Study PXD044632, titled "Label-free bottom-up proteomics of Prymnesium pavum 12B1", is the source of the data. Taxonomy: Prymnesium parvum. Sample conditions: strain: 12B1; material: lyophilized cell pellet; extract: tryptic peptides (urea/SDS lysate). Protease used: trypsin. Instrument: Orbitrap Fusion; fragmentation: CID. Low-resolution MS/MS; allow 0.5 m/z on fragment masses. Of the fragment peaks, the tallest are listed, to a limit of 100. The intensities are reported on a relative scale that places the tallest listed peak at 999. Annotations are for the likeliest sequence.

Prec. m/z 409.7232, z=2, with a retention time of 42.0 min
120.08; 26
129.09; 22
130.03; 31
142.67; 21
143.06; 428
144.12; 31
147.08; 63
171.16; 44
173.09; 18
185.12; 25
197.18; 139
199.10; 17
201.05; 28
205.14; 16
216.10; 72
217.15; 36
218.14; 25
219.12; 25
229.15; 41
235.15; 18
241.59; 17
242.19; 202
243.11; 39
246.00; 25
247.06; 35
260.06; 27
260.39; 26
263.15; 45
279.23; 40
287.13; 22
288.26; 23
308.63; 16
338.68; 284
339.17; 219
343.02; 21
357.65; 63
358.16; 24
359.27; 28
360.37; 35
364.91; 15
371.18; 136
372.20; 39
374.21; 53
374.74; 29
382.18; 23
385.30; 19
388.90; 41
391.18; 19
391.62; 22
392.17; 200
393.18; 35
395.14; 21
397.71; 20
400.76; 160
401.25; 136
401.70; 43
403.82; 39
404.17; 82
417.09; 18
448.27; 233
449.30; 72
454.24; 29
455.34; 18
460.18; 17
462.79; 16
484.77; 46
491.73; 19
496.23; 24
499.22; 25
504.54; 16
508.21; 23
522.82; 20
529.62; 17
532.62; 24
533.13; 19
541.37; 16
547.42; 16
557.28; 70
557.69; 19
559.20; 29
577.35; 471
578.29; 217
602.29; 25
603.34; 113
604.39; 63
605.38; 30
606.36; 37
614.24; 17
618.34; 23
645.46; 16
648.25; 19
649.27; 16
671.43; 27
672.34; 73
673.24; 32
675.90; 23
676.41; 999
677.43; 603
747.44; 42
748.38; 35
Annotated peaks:
| m/z | ion |
|---|---|
| 676.41 | y6+ |
| 577.35 | y5+ |
| 143.06 | b2+ |
| 338.68 | y6++ |
| 448.27 | y4+ |
| 578.29 | y5+ isotope |
| 242.19 | b3+ |
| 400.76 | prec-H2O++ |
| 371.18 | b4+ |
| 672.34 | b7+ |
| 449.30 | y4+ isotope |
| 147.08 | y1+ |
| 747.44 | y7+ |
| 372.20 | b4+ isotope |
| 673.24 | b7+ isotope |
| 129.09 | y1-H2O+ |
Likeliest peptide: AAVEGMLK
Conf.: 0.99
PTMs: none; Chemical formula: C35H63N9O11S; Cleavages seen: 5 of 7; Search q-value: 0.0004; Taxon: Prymnesium parvum; Measured neutral mass: 817.432 Da; Order taken from the database: G5-L7